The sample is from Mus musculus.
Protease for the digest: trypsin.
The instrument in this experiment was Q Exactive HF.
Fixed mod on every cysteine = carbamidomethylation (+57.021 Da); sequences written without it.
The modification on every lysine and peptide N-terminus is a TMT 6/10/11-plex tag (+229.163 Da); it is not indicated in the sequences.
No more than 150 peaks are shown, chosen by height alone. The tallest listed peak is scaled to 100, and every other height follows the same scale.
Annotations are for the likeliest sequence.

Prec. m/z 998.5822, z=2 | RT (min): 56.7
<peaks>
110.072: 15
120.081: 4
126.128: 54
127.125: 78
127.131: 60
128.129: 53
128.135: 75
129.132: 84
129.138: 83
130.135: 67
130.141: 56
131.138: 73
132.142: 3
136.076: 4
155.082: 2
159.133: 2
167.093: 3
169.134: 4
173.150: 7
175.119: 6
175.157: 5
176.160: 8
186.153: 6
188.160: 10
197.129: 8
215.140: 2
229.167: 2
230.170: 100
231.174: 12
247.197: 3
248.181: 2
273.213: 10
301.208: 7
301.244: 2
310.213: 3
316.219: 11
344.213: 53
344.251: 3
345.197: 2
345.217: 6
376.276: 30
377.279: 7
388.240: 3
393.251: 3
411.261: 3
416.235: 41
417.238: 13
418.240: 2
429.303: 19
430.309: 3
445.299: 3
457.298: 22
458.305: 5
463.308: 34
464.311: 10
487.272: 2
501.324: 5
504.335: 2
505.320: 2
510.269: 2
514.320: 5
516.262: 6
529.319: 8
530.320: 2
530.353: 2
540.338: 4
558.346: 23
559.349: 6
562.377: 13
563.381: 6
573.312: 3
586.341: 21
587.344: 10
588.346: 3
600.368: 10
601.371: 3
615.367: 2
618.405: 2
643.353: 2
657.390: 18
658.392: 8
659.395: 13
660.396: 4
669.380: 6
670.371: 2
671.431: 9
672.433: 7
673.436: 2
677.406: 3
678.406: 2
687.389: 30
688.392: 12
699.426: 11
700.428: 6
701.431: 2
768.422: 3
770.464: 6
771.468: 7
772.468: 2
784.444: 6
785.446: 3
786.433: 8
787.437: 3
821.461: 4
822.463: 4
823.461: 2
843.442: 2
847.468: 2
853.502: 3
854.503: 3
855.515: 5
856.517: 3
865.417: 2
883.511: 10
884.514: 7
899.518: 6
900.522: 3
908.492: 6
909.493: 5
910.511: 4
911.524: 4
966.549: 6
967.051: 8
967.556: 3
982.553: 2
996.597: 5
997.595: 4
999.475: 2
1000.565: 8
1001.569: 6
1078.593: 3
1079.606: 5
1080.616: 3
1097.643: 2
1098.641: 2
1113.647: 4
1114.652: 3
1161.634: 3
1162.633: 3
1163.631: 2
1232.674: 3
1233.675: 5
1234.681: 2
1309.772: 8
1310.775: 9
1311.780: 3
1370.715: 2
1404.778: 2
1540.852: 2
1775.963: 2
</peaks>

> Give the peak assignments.
230.17 tag ion
129.13 reporter
129.14 reporter
127.13 reporter
128.14 reporter
131.14 reporter
130.14 reporter
127.13 reporter
130.14 reporter
126.13 reporter
128.13 reporter
344.21 b1
463.31 y2
376.28 y1
687.39 b4
558.35 b3
457.30 b2
429.30 a2
657.39 y4
110.07 imm(H)
659.40 a4
688.39 b4 13C
231.17 tag ion 13C
316.22 a1
883.51 b6
600.37 y3
464.31 y2 13C
1310.78 y10 13C
1000.57 y7
786.43 y5
1309.77 y10
197.13 internal-PV
658.39 y4 13C
377.28 y1 13C
884.51 b6 13C
345.22 b1 13C
784.44 b5
899.52 y6
559.35 b3 13C
1001.57 y7 13C
669.38 b4-H2O
996.60 b7
855.52 a6
458.31 b2 13C
660.40 a4 13C
997.60 b7 13C
169.13 internal-PV-CO
540.34 b3-H2O
1113.65 y8
1114.65 y8 13C
900.52 y6 13C
430.31 a2 13C
601.37 y3 13C
787.44 y5 13C
785.45 b5 13C
856.52 a6 13C
411.26 internal-PVIT
768.42 y5-H2O
132.14 reporter 13C
310.21 internal-PVI
445.30 y2-H2O
1311.78 y10 13C2
1097.64 b8
215.14 internal-IT
530.35 a3
982.55 y7-H2O
1098.64 b8 13C

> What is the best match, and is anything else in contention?
NITEPVITLEGHSK, 99%
Looks chimeric with: ADIGIAM[+15.9949]GISGSDVSK/2 at m/z 998.05, with b2 416.24, b3 529.32, y3 562.38, b4 586.34, y4 677.41, b5 699.43, b6 770.46, y6 821.46, y7 908.49, y9 1078.59